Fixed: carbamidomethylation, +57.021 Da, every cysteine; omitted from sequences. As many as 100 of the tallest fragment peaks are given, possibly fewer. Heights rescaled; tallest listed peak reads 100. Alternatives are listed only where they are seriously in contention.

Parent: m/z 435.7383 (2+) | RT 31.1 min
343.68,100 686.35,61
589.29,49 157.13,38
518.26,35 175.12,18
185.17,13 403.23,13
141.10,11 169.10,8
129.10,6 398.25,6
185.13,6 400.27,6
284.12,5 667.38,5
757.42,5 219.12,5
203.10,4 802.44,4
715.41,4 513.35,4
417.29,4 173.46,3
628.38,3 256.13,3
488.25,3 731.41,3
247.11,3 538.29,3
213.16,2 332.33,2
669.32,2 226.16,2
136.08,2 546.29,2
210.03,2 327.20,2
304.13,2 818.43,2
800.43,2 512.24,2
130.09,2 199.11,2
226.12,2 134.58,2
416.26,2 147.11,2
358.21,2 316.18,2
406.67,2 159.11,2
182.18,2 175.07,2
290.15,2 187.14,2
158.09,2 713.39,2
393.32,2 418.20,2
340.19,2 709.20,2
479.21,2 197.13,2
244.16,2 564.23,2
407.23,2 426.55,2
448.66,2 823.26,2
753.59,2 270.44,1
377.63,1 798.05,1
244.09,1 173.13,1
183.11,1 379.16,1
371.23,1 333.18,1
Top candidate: AIPADIDR
Reliability: 0.99
Runners-up: none
PTMs: none; Monoisotopic mass: 869.4607 Da; Precursor mass error: +1.6 ppm; Share of listed intensity explained: 68%; Bond coverage: 6 of 7; Protein: 2-isopropylmalate synthase (leuA, A0A916KMD5); Protein's organism: Dehalococcoides mccartyi; Neutral mass: 869.462 Da; Order taken from the database: A1-I2
Peak annotations: 141.10 int(PA-CO) | 157.13 a2 | 158.09 y1-NH3 | 169.10 int(PA) | 175.12 y1 | 185.13 b2 | 284.12 int(PAD) | 290.15 y2 | 343.68 y6++ | 403.23 y3 | 512.24 int(PADID) | 518.26 y4 | 589.29 y5 | 669.32 y6-NH3 | 686.35 y6

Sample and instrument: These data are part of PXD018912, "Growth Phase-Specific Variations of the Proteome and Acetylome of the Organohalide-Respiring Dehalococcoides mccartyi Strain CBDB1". The sample under study is from Dehalococcoides mccartyi CBDB1. The sample: strain: CBDB1; material: cells; medium: carbonate-buffered synthetic medium with acetate, hydrogen and 1,2,3-trichlorobenzene. The digestion used trypsin.